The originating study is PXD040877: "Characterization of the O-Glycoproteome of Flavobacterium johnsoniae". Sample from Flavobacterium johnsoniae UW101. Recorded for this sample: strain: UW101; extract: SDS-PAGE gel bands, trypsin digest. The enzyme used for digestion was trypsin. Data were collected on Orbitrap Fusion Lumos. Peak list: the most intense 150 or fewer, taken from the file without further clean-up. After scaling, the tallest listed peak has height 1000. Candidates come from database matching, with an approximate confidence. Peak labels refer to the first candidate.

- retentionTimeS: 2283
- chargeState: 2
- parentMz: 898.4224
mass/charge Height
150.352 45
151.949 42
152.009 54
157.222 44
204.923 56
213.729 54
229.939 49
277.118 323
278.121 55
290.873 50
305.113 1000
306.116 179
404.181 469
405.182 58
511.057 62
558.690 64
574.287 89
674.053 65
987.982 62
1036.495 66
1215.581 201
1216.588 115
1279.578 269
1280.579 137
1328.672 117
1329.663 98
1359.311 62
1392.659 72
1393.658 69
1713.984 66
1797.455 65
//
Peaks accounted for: b2 305.11 | b3 404.18 | a2 277.12 | y11 1279.58 | y11-CH4SO 1215.58 | b2 iso1 306.12 | y11 iso1 1280.58 | y12-CH4SO 1328.67 | y11-CH4SO iso1 1216.59 | b5 574.29 | y12 1392.66 | y12 iso1 1393.66 | y8 1036.50 | b3 iso1 405.18 | a2 iso1 278.12
Proposed peptide: [Delta:H(2)C(2)]-YDVLGADDQEM[Oxidation]ELKK
Estimated confidence: low, 40%
Competing matches: something unlisted, low, 60%
Neutral mass: 1794.830 Da